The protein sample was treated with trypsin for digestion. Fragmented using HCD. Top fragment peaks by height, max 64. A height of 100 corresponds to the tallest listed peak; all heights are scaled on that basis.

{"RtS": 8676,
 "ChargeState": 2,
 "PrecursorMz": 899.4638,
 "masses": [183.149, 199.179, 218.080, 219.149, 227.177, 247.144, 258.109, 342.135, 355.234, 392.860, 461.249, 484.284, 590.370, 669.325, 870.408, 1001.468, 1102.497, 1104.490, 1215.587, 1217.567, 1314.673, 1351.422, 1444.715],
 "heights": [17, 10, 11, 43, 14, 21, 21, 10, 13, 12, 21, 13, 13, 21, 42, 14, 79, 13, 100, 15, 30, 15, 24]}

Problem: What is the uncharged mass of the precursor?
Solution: M = (m/z − 1.00728) × 2 = 1796.913 Da.

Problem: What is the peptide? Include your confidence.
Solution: {"LLQEVLTMFFDQASR": "99%"}

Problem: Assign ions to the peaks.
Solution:
199.179 a2
227.177 b2
258.109 internal-QE
355.234 b3
461.249 y4
484.284 b4
870.408 y7
1001.468 y8
1102.497 y9
1215.587 y10
1314.673 y11

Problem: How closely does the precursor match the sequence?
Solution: The computed m/z is 899.4638; the error is therefore 0.0 ppm.